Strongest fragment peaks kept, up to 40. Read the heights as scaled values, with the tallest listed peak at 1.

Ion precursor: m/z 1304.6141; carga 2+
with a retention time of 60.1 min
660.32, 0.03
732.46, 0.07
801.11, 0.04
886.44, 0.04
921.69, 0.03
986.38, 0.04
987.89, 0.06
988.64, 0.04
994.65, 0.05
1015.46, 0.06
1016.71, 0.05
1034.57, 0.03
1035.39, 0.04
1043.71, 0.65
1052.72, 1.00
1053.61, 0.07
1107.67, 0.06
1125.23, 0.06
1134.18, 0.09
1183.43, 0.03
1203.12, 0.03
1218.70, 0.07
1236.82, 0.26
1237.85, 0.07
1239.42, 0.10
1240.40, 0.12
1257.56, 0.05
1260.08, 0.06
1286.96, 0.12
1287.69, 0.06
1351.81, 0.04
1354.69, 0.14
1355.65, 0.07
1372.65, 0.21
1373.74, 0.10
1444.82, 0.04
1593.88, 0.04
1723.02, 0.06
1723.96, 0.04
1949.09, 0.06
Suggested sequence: ENMERPEELEDELARFDYPIL (confidence 0.99)
Mods: none
Formula: C114H174N28O40S
Precursor error: -1.0 ppm
Share of listed intensity explained: 80%
Backbone bonds with an ion: 12 of 20
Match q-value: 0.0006
Source protein: Uncharacterized protein YqzL (yqzL, C0H452)
Position in protein: 27-47
Protein's organism: Bacillus subtilis
Fragment matches: 660.32: b5; 886.44: b7; 921.69: b15++; 994.65: y8; 1015.46: b8; 1043.71: b17-H2O++; 1052.72: b17++; 1107.67: y9; 1134.18: b18++; 1183.43: y19++; 1218.70: y10-H2O; 1236.82: y10; 1237.85: y10 13C; 1239.42: b20++ or b10-H2O; 1240.40: y20++; 1257.56: b10; 1351.81: y11; 1354.69: b11-H2O; 1372.65: b11; 1373.74: b11 13C; 1593.88: y13; 1723.02: y14; 1723.96: y14 13C; 1949.09: y16

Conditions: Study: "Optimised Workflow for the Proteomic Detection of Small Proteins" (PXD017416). Species of origin: Bacillus subtilis subsp. subtilis str. 168. Sample details: strain: 168 trp+; material: cells (intracellular proteins); extract: Lys-C digest; method: LTQ Orbitrap Elite, CID. The data were collected using CID fragmentation. Expect fragment mass errors of up to 0.5 m/z.